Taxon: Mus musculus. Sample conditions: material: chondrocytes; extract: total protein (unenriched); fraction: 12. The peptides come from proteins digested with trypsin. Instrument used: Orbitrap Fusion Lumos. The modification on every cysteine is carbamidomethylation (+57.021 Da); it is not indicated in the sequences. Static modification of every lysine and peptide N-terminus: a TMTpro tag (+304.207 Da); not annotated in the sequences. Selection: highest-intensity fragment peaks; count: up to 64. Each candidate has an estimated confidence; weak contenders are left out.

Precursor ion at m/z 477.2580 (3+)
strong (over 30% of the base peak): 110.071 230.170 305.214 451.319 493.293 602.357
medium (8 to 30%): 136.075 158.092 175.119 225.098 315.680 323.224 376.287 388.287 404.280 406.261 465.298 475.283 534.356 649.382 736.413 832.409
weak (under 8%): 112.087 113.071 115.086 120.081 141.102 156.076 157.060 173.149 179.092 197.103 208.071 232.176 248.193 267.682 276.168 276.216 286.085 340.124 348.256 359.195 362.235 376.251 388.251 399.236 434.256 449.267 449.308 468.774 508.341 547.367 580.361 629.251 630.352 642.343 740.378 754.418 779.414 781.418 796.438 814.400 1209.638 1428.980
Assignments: 110.071: immonium H, 197.103: internal SH-CO, 225.098: internal SH, 305.214: cleaved tag, 315.680: b3 2+, 340.124: internal HSD, 359.195: b4 2+, 406.261: b1, 451.319: y1, 465.298: a2, 475.283: b2-H2O, 493.293: b2, 534.356: y2-CH4SO, 602.357: a3, 630.352: b3, 649.382: y3-CH4SO, 736.413: y4-CH4SO, 814.400: b5-H2O, 832.409: b5
Call: TSHSDM[Oxidation]K (99%)
Mods: oxidation on M6; Elemental formula: C47[13C]14H102N12[15N]4O20S; Calculated monoisotopic mass: 1428.7528 Da; Matched intensity: 59%; Bond coverage: 6 of 6; Protein: Transcriptional repressor p66 alpha (Gatad2a, Q8CHY6); Taxon: Mus musculus